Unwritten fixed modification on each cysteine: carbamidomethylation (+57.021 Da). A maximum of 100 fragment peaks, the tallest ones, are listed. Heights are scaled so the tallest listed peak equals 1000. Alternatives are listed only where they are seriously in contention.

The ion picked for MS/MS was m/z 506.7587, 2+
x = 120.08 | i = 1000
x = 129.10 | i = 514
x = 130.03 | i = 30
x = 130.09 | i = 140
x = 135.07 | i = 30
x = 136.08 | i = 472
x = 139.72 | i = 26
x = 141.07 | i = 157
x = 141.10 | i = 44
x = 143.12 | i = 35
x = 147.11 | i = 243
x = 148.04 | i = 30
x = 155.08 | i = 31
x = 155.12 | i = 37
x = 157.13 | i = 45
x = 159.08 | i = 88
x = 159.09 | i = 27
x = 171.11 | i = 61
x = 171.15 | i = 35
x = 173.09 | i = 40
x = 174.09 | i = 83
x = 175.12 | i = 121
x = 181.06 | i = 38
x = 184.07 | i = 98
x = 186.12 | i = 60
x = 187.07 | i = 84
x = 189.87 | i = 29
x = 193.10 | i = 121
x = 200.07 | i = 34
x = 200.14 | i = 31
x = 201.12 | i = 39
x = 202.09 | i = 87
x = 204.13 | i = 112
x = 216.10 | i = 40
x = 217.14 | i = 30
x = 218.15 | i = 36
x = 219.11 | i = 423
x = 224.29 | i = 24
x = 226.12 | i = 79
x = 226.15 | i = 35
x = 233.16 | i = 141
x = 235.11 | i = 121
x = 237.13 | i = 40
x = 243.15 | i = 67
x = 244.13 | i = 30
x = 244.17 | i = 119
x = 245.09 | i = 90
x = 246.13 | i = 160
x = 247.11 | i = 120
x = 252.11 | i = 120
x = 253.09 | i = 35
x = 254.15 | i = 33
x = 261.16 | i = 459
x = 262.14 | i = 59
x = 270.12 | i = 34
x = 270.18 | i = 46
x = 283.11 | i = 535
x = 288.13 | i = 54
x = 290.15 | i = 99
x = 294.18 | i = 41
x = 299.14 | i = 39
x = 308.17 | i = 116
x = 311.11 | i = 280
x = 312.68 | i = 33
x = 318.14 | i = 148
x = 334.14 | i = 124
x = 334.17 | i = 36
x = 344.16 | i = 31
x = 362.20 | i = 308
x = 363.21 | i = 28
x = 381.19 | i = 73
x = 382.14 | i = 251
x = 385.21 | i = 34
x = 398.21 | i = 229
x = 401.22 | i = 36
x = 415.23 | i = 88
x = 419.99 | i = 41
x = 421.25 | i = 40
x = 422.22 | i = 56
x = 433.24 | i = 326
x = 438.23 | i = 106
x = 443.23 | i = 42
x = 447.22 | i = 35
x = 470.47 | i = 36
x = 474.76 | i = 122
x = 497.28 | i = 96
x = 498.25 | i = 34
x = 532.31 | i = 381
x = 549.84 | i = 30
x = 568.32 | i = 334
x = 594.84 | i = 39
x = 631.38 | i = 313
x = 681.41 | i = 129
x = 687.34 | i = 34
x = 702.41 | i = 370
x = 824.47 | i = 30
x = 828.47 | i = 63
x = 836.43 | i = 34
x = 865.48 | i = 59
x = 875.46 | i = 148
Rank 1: M(+15.99)YAVVATGGK - 0.99
Calculated mass: 1011.5059 Da
Error: -3.0 ppm
Bonds covered: 9 of 9
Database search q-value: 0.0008
Observed mass: 1011.503 Da
Order not fixed by the main ion series: none
Ions assigned:
  129.10 y1-H2O
  130.09 y1-NH3
  136.08 Y immonium
  147.11 y1
  186.12 y2-H2O
  204.13 y2
  216.10 TGG internal
  243.15 y3-H2O
  244.13 y3-NH3
  247.11 b2-CH4SO
  261.16 y3
  270.18 AVV internal
  283.11 a2
  311.11 b2
  318.14 b3-CH4SO
  334.17 YAV internal
  362.20 y4
  382.14 b3
  415.23 y5-H2O
  433.24 y5
  474.76 precursor-CH4SO++
  498.25 precursor-NH3++
  532.31 y6
  631.38 y7
  702.41 y8
  865.48 y9

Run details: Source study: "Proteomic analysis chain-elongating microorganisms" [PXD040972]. Recorded for this sample: organism: Clostridium kluyveri-dominated enrichment culture; material: cell pellet; medium: mineral medium. Proteins were digested with trypsin. Measured on Q Exactive (HCD).